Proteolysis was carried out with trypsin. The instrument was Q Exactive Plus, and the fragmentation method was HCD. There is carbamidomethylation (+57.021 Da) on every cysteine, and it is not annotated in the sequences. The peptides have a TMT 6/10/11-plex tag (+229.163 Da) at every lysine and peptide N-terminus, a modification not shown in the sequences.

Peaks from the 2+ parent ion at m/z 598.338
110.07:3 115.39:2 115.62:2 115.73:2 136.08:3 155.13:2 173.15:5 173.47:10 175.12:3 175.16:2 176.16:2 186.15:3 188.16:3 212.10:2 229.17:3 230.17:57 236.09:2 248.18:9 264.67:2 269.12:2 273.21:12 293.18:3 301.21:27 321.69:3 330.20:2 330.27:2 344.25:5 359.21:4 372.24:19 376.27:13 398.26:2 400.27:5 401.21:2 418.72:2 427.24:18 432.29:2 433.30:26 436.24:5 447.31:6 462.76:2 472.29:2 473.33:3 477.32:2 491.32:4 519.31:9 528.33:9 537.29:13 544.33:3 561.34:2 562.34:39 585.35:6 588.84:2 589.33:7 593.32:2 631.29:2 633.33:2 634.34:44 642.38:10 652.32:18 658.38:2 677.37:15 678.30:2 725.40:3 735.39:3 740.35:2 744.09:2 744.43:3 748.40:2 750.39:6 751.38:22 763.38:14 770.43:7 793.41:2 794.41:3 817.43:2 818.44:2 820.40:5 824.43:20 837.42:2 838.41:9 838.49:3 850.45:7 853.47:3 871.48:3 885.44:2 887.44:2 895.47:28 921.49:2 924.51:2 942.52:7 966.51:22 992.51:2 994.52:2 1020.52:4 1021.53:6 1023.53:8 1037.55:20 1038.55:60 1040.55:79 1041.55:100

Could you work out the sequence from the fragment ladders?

The 2+ precursor ion, m/z 598.338, has neutral mass 1194.661 Da.

The y series is read from the C-terminus and starts from water plus a proton (19.018):
y1 376.27: +357.25 = K(+229.16)
y2 433.30: +57.03 = G
y3 562.34: +129.04 = E
y4 677.37: +115.03 = D
y5 824.43: +147.06 = F
y6 895.47: +71.04 = A
From the final y ion to the whole peptide (MH+): 300.20 = A with the terminal +229.16

b series read N-terminus first; origin at a proton (1.007):
b1 301.21: +300.20 = A with the terminal +229.16
b2 372.24: +71.03 = A
b3 519.31: +147.07 = F
b4 634.34: +115.03 = D
b5 763.38: +129.04 = E
b6 820.40: +57.02 = G
Last b -> MH+ - H2O (whole peptide): 357.26 = K(+229.16)

The peptide AAFDEGK is the match, with a theoretical mass of 1194.665 Da.

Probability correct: 99%
Peak labels: 230.17 (tag ion); 273.21 (a1); 301.21 (b1); 344.25 (a2); 372.24 (b2); 376.27 (y1); 433.30 (y2); 491.32 (a3); 519.31 (b3); 544.33 (y3-H2O); 562.34 (y3); 589.33 (precursor-H2O 2+); 634.34 (b4); 677.37 (y4); 735.39 (a5); 763.38 (b5); 820.40 (b6); 824.43 (y5); 895.47 (y6)